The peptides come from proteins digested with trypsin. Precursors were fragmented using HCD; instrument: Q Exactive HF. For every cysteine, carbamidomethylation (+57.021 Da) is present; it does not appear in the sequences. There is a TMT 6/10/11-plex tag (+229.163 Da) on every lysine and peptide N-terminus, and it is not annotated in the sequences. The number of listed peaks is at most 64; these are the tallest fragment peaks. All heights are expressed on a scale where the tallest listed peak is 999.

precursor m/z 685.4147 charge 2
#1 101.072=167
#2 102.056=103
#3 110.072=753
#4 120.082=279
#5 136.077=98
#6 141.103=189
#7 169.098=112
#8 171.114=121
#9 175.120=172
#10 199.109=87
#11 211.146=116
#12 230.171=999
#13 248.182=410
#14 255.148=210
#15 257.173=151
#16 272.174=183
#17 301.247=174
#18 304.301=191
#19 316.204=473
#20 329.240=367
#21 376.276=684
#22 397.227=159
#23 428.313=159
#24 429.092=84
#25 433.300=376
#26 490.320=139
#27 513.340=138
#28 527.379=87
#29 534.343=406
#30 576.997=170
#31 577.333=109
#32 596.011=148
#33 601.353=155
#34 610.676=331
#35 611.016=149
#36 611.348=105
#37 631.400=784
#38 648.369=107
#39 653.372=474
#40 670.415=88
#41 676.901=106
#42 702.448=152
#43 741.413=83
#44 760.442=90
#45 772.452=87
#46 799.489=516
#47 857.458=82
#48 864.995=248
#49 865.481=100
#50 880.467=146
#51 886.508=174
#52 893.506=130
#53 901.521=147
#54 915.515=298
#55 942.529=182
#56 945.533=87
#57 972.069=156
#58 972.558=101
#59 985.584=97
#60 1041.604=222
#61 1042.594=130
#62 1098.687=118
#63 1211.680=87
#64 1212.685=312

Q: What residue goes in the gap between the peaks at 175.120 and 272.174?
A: The observed gap, 97.054, agrees with the residue mass of proline (P), 97.053.

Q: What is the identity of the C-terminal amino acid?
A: The residue is arginine (R).

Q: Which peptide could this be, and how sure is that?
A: VVVMNNVLPR (confidence 99%)

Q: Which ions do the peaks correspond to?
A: 175.120: y1 | 230.171: tag ion | 255.148: y2-NH3 | 272.174: y2 | 301.247: a1 | 329.240: b1 | 428.313: b2 | 527.379: b3 | 676.901: precursor-NH3^2 | 772.452: b5 | 886.508: b6 | 942.529: y8 | 985.584: b7 | 1041.604: y9

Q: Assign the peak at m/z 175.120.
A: The peak at m/z 175.120 belongs to y1, i.e. the last residue (R), charge 1+.

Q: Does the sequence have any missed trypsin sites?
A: None present.

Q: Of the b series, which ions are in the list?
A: b1, b2, b3, b5, b6 and b7.